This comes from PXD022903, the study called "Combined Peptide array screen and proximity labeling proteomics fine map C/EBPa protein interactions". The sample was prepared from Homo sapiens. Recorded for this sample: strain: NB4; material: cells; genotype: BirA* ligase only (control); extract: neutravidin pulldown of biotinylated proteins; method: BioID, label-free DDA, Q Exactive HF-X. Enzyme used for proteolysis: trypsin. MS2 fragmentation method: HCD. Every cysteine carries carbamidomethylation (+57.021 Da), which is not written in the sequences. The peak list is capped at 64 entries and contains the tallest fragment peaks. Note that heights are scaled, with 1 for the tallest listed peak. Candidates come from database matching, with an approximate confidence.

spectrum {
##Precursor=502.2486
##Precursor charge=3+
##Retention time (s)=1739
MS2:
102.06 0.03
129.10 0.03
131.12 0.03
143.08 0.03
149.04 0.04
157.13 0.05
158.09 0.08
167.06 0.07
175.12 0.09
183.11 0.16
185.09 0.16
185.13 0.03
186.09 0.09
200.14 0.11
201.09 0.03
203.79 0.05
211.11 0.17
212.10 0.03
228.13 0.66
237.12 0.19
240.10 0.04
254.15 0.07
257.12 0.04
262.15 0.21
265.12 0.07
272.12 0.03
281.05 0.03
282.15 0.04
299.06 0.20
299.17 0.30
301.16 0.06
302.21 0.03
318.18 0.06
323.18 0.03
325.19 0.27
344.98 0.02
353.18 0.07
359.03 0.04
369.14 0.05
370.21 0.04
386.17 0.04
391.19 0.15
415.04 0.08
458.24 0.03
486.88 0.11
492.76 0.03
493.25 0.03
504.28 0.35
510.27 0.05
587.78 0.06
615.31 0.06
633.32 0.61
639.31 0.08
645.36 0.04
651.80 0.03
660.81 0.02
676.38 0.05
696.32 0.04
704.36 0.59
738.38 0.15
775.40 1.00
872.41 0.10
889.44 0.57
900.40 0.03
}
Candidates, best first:
1. LAEQEEEPEKFR | good, 90%
Modified residues: none | Elemental formula: C65H101N17O24 | Share of listed intensity explained: 6% | Bond coverage: 4 of 11 | Protein match: TBC1 domain family member 8 (TBC1D8, O95759) | Protein positions: 130-141 | Neutral mass: 1503.724 Da | Residues the ladder does not order: E3-E7, P8-F11
Peak labels:
- y(1), 175.12
- y(1)-NH3, 158.09
- y(9)-NH3++, 587.78
- y(5), 676.38
- a(2), 157.13
- y(11)++, 696.32
- E immonium, 102.06
- y(10)-H2O++, 651.80
- b(2), 185.13
- y(10)++, 660.81
Likely co-fragmented peptide: INAAEIESR/2 at m/z 501.76, with b(2) 228.13, y(2) 262.15, b(3) 299.17, b(4) 370.21, y(3) 391.19, y(4) 504.28, y(5) 633.32, y(6) 704.36, y(7) 775.40, y(8) 889.44